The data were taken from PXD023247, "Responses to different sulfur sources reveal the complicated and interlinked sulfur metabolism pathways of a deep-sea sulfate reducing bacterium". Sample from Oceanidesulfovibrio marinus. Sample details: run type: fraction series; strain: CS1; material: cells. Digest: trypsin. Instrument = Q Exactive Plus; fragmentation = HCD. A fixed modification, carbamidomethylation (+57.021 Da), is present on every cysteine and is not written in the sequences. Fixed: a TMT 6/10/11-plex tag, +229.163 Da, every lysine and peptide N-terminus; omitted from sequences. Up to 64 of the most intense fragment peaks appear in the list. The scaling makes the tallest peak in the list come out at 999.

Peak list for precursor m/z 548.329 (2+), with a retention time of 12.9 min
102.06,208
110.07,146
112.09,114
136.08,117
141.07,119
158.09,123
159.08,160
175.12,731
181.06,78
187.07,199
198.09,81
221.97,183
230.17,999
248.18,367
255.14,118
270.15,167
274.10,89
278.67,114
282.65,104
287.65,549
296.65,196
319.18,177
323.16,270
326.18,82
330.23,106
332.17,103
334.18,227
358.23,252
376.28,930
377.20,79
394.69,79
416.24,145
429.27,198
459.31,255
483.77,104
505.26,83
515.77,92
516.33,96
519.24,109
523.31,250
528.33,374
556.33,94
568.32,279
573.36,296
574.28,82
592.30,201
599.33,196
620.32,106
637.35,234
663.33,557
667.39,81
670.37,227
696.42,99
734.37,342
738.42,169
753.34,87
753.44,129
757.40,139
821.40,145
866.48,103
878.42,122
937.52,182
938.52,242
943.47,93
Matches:
1. QAVPAGPAR, high
Mods: only the fixed ones; Formula: C45[13C]4H83N14[15N]O13; Monoisotopic mass: 1094.6399 Da; Intensity explained: 28%; Bonds covered: 6 of 8; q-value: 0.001; Cleavage: one end was not made by the enzyme; Order not shown by the fragments: P4-A5, P7-A8
Annotation:
102.06,208 "?"
110.07,146 "?"
112.09,114 "R-NH3 immonium"
136.08,117 "?"
141.07,119 "?"
158.09,123 "y1-NH3+"
159.08,160 "?"
175.12,731 "y1+"
181.06,78 "?"
187.07,199 "?"
198.09,81 "?"
221.97,183 "?"
230.17,999 "intact tag"
248.18,367 "?"
255.14,118 "?"
270.15,167 "?"
274.10,89 "?"
278.67,114 "?"
282.65,104 "?"
287.65,549 "?"
296.65,196 "?"
319.18,177 "?"
323.16,270 "?"
326.18,82 "y3-NH3+"
330.23,106 "a1+"
332.17,103 "?"
334.18,227 "?"
358.23,252 "b1+"
376.28,930 "?"
377.20,79 "?"
394.69,79 "?"
416.24,145 "?"
429.27,198 "b2+"
459.31,255 "?"
483.77,104 "?"
505.26,83 "?"
515.77,92 "?"
516.33,96 "?"
519.24,109 "?"
523.31,250 "?"
528.33,374 "b3+"
556.33,94 "?"
568.32,279 "y6+"
573.36,296 "?"
574.28,82 "?"
592.30,201 "?"
599.33,196 "?"
620.32,106 "?"
637.35,234 "?"
663.33,557 "?"
667.39,81 "y7+"
670.37,227 "?"
696.42,99 "b5+"
734.37,342 "?"
738.42,169 "y8+"
753.34,87 "?"
753.44,129 "b6+"
757.40,139 "?"
821.40,145 "?"
866.48,103 "?"
878.42,122 "?"
937.52,182 "?"
938.52,242 "?"
943.47,93 "?"